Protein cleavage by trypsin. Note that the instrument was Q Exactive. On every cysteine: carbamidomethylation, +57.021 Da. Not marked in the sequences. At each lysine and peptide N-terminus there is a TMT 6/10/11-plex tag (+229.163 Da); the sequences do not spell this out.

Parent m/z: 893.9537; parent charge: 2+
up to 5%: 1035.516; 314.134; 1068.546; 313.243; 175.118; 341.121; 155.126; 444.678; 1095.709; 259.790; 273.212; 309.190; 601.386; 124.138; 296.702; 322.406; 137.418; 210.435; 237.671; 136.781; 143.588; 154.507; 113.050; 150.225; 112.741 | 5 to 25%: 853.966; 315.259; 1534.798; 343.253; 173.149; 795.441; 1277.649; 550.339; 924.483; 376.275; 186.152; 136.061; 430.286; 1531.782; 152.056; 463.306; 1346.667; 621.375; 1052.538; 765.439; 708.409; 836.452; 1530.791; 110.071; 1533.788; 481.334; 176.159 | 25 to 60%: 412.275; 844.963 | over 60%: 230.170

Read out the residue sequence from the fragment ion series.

The neutral mass calculated from the precursor m/z 893.9537 and charge 2+ is 1785.893 Da.

Beginning at water plus a proton (19.018), read the y ions from the C-terminus:
y1 376.275: +357.257 = K(+229.16)
y2 463.306: +87.031 = S
y3 550.339: +87.033 = S
y4 621.375: +71.036 = A
y5 708.409: +87.034 = S
y6 795.441: +87.032 = S
y7 924.483: +129.042 = E
y8 1052.538: +128.055 = Q
y10 1277.649: +225.111 = a gap (could be P + Q, in either order)
Gap between the last y ion and the whole peptide (MH+): 509.25 = a gap, left open

Putting the steps together: <509.25><225.111>QESSASSK. This is not a full sequence.

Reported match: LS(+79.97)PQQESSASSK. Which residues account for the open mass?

The gap of 509.25 is (+229.16)-LS(+79.97), calculated 509.245.
The gap of 225.111 is PQ, calculated 225.111.
Whole peptide: calculated 1785.892 Da, measured 1785.893.

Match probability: 99%
Peaks accounted for: {"whole tag": 230.170, "b2-H3PO4": 412.275, "parent-H3PO4++": 844.963, "a1": 315.259, "b1": 343.253, "y6": 795.441, "y10": 1277.649, "y3": 550.339, "y7": 924.483, "y1": 376.275, "y2": 463.306, "y11-H3PO4": 1346.667, "y4": 621.375, "y8": 1052.538, "b5-H3PO4": 765.439, "y5": 708.409, "y8-NH3": 1035.516, "b8-H3PO4": 1068.546}